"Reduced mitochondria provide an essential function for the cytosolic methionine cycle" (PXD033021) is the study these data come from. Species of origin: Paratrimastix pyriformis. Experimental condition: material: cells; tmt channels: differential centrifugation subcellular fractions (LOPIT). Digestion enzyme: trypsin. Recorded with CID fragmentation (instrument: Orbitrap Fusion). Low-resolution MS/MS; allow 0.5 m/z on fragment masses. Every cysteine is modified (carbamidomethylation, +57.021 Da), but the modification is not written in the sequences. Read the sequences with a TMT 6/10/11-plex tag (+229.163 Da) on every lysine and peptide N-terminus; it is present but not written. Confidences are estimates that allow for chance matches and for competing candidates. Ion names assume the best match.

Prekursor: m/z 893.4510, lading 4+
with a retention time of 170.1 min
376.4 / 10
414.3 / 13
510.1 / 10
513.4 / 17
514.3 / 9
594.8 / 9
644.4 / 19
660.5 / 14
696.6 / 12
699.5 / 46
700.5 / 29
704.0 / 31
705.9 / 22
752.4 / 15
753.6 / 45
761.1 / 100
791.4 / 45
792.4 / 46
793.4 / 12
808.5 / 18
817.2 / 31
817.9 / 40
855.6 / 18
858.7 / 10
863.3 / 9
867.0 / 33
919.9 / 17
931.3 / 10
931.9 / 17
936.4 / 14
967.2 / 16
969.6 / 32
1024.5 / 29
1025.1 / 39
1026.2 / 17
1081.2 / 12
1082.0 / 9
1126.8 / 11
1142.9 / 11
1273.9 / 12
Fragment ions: y1 at 376.4, y8^2 at 594.8, y3 at 660.5, y10^2 at 704.0, y11^2 at 761.1, b13^2 at 855.6, y13^2 at 867.0, b14^2 at 919.9, y14^2 at 931.9, b6 at 936.4, y15^2 at 967.2, b15^2 at 969.6, y16^2 at 1024.5, y17^2 at 1081.2, b18^2 at 1126.8
Interpretation: MSLFDIEDETIDAEVLNSMAVTQEHFK
Confidence in the match: 99%
Mods: only the fixed ones | Elemental formula: C151[13C]8H250N34[15N]2O52S2 | Mass error: +2.1 ppm | Explained intensity: 40% | Cleavages seen: 13 of 26 | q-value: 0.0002 | Protein match: Cell division control protein 48 E (PAPYR_6990, A0ABQ8UE22) | Protein positions: 493-519 | Organism: Paratrimastix pyriformis